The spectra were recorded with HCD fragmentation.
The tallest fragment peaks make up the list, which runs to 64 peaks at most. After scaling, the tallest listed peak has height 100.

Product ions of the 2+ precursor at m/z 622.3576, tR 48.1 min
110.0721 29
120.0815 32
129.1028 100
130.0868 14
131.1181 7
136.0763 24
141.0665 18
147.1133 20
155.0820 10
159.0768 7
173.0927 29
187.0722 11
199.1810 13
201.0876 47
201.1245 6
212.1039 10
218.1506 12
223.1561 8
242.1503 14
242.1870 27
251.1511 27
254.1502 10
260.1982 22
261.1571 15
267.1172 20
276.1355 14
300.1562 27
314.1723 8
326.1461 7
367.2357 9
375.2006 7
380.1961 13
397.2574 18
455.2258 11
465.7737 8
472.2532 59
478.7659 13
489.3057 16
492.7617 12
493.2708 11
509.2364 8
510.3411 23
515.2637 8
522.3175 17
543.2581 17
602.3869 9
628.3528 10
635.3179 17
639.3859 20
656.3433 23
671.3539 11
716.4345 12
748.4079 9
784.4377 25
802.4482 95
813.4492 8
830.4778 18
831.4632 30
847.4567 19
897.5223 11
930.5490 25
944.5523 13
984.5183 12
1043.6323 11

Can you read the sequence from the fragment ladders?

The uncharged mass of the precursor at m/z 622.3576 (2+) is 1242.701 Da.

y ladder from the C-terminus, baseline water + proton = 19.018:
y1 147.1133: +128.0955 = K
y2 260.1982: +113.0849 = L/I
y3 397.2574: +137.0592 = H
y4 510.3411: +113.0837 = L/I
y5 639.3859: +129.0448 = E
y6 802.4482: +163.0623 = Y
y7 930.5490: +128.1008 = K
y8 1043.6323: +113.0833 = L/I
Interval from the last y ion to the full peptide (MH+): 200.08 = a gap that fits A + E (order open)

b fragments, read from the N-terminus, starting with one proton (1.007):
b2 201.0876: +200.0803 = a gap that fits A + E (order open)
b3 314.1723: +113.0847 = L/I
b? 847.4567: +533.2844 = an open gap
b? 984.5183: +137.0616 = H
Remaining mass between the last b ion and MH+ - H2O: 241.18 = a gap that fits K + L/I (order open)

These singly charged ions give only part of the sequence: [gap 200.0803]LKYELHLK. L = Leu or Ile.

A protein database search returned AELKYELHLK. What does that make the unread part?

AE accounts for the 200.0803 gap (calc. 200.080).
Total: 1242.697 Da calculated, 1242.701 Da from the precursor.

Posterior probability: 99%
Explained peaks:
imm H: 110.07
y1-H2O: 129.10
y1-NH3: 130.09
imm Y: 136.08
y1: 147.11
a2: 173.09
b2: 201.09
y2-H2O: 242.19
y2: 260.20
b3: 314.17
int ELH: 380.20
y3: 397.26
y7^2+: 465.77
b8^2+: 492.76
y4: 510.34
y8^2+: 522.32
int YELH: 543.26
y5: 639.39
y6-H2O: 784.44
y6: 802.45
b7: 847.46
y7: 930.55
b8: 984.52
y8: 1043.63